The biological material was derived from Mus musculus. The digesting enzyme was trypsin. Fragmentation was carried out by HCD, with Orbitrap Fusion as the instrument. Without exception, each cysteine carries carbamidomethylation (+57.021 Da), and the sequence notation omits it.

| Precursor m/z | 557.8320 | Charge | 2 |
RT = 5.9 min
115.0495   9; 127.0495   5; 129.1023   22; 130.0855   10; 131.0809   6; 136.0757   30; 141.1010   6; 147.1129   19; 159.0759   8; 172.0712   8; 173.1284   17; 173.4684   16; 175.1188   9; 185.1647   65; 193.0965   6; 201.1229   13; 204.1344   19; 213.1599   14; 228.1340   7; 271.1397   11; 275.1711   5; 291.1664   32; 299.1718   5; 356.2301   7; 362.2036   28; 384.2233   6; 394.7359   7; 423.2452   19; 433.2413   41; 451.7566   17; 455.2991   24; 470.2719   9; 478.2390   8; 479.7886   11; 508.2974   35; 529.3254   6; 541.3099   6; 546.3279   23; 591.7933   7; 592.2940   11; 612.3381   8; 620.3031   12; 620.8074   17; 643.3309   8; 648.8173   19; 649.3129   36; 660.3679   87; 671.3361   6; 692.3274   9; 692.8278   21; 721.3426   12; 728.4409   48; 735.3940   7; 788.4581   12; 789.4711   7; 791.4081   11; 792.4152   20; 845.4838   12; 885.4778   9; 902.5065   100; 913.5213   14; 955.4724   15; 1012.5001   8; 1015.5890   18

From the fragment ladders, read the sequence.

The 2+ precursor ion, m/z 557.8320, has neutral mass 1113.649 Da.

y series read C-terminus first; origin at water plus a proton (19.018):
y1 147.1129: +128.0951 = K
y2 204.1344: +57.0215 = G
y3 291.1664: +87.0320 = S
y4 362.2036: +71.0372 = A
y5 433.2413: +71.0377 = A
y6 546.3279: +113.0866 = L/I
y7 660.3679: +114.0400 = N
y 902.5065: +242.1386 = maybe E + L/I, or K + N; order not shown
y 1015.5890: +113.0825 = L/I
Intact peptide (MH+) less the final y ion: 99.07 = V

b fragments, read from the N-terminus, starting with one proton (1.007):
b2 213.1599: +212.1526 = maybe L/I + V; order not shown
b 455.2991: +242.1392 = maybe E + L/I, or K + N; order not shown

Putting the steps together: VL{242.1392}NLAASGK. This is not a full sequence. Each L may be isoleucine.

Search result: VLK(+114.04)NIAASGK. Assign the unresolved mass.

Gap 242.1392 -> K(+114.04) (242.138)
Its calculated mass is 1113.651 Da, and the precursor gives 1113.649.

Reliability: confident, 99%
Interpreted peaks:
* 129.1023 = y1-H2O
* 130.0855 = y1-NH3
* 131.0809 = int. AS-CO
* 147.1129 = y1
* 159.0759 = int. AS
* 185.1647 = a2
* 204.1344 = y2
* 213.1599 = b2
* 228.1340 = int. NI
* 291.1664 = y3
* 299.1718 = int. NIA
* 356.2301 = int. LK(+114.04)
* 362.2036 = y4
* 433.2413 = y5
* 451.7566 = y8²⁺
* 455.2991 = b3
* 470.2719 = int. LK(+114.04)N
* 508.2974 = y9²⁺
* 541.3099 = int. K(+114.04)NIA
* 546.3279 = y6
* 660.3679 = y7
* 885.4778 = y8-NH3
* 902.5065 = y8
* 1015.5890 = y9